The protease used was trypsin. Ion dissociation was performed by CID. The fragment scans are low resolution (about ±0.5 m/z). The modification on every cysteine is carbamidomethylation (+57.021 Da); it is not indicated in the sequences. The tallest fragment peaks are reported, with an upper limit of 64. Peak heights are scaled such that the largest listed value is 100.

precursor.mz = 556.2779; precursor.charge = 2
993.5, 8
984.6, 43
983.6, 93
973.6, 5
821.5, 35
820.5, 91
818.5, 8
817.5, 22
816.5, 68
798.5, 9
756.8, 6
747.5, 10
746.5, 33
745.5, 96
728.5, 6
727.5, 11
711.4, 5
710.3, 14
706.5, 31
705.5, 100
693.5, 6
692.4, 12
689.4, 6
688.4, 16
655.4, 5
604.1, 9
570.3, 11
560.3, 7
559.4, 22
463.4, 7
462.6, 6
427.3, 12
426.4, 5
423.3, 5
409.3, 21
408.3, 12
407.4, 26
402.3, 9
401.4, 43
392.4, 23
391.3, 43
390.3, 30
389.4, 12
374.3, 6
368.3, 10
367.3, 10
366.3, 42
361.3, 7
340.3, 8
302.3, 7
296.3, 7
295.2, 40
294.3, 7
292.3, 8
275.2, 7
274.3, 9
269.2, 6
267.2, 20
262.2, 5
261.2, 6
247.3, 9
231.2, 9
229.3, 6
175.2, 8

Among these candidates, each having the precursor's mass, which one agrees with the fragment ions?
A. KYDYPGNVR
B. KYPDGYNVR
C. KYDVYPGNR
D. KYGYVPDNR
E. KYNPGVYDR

Answer: A

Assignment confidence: very strong
Matched peaks:
705.5  y6
983.6  y8
820.5  y7
984.6  y8 iso1
821.5  y7 iso1
706.5  y6 iso1
390.3  b3-NH3
407.4  b3
688.4  y6-NH3
389.4  b3-H2O
570.3  b4
274.3  y2 or b2-H2O
292.3  b2
175.2  y1
689.4  y6-NH3 iso1